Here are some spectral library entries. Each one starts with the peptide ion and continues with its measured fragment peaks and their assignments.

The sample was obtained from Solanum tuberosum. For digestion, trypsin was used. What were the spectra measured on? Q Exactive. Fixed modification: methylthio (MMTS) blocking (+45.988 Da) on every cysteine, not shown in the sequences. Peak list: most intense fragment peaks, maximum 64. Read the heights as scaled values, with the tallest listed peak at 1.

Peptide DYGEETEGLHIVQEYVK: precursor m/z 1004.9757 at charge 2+
• (101.083,0.09)
• (102.057,0.12) <immonium E>
• (110.072,0.20) <immonium H>
• (120.082,0.15)
• (129.101,0.55) <y1-H2O>
• (130.084,0.40)
• (136.077,0.66) <immonium Y>
• (147.113,0.63) <y1>
• (157.104,0.07)
• (159.083,0.10)
• (185.115,0.11)
• (187.075,0.34)
• (212.111,0.07)
• (213.106,0.17)
• (221.095,0.09)
• (226.121,0.07)
• (228.149,0.14)
• (231.096,0.09) <internal ET>
• (233.109,0.07)
• (235.139,0.08)
• (241.085,0.09)
• (244.128,0.07)
• (246.180,0.37) <y2>
• (251.107,1.00)
• (258.111,0.16) <internal QE>
• (279.098,0.45) <b2>
• (293.121,0.07)
• (298.127,0.08)
• (308.169,0.08) <internal GLH>
• (316.115,0.21) <internal GEE>
• (336.119,0.38) <b3>
• (342.132,0.07)
• (350.158,0.12)
• (357.181,0.07)
• (399.152,0.07)
• (409.244,0.30) <y3>
• (421.208,0.15)
• (437.182,0.11)
• (465.162,0.17) <b4>
• (478.264,0.23)
• (520.270,0.09)
• (538.287,0.18) <y4>
• (594.209,0.09) <b5>
• (607.320,0.08)
• (649.313,0.10) <y5-NH3>
• (666.346,0.24) <y5>
• (677.239,0.07) <b6-H2O>
• (708.379,0.11) <y12++>
• (765.414,0.38) <y6>
• (770.383,0.07)
• (772.901,0.09) <y13++>
• (777.425,0.09)
• (865.934,0.16) <y15++>
• (878.496,0.24) <y7>
• (947.464,0.09) <y16++>
• (995.976,0.09) <precursor-H2O++>
• (1015.559,0.33) <y8>
• (1131.457,0.17) <b10>
• (1185.664,0.23) <y10>
• (1244.541,0.10) <b11>
• (1310.643,0.07)
• (1314.703,0.09) <y11>
• (1343.612,0.08) <b12>
• (1415.752,0.12) <y12>
Posterior probability: 99%

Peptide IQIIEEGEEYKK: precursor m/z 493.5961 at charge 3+
• (101.079,0.10)
• (102.056,0.41) <immonium E>
• (110.073,0.24)
• (120.082,0.17)
• (129.100,1.00)
• (130.082,0.31)
• (131.118,0.50)
• (136.076,0.27) <immonium Y>
• (141.077,0.06)
• (147.109,0.30)
• (155.093,0.06)
• (156.081,0.10)
• (157.122,0.09)
• (159.086,0.11)
• (169.113,0.13)
• (173.115,0.11)
• (175.120,0.11)
• (182.094,0.13)
• (183.136,0.12)
• (185.153,0.37)
• (187.083,0.22)
• (196.142,0.11)
• (197.130,0.23)
• (199.178,0.68)
• (201.122,0.07)
• (203.103,0.13)
• (208.098,0.11)
• (213.154,0.49)
• (214.153,0.25) <a2>
• (215.137,0.17)
• (224.139,0.09) <b2-H2O>
• (225.122,0.27) <b2-NH3>
• (227.172,0.21)
• (231.116,0.06)
• (235.125,0.08)
• (241.082,0.10)
• (242.150,0.69) <b2>
• (243.129,0.17)
• (249.150,0.07)
• (253.130,0.11)
• (259.095,0.11)
• (275.201,0.20)
• (281.151,0.25)
• (292.161,0.18)
• (298.109,0.08)
• (316.115,0.15) <internal EEG>
• (338.208,0.08) <b3-NH3>
• (355.232,0.17) <b3>
• (427.146,0.09)
• (438.272,0.20) <y3>
• (497.231,0.13) <y8-H2O++>
• (549.304,0.07) <y4-H2O>
• (562.773,0.09) <y9++>
• (567.314,0.17) <y4>
• (593.303,0.07)
• (674.341,0.11) <y11-H2O++>
• (690.391,0.06)
• (753.377,0.36) <y6>
• (759.383,0.07)
• (864.408,0.11) <y7-H2O>
• (882.421,0.32) <y7>
• (993.453,0.18) <y8-H2O>
• (1011.464,0.54) <y8>
• (1124.547,0.22) <y9>
Posterior probability: 99%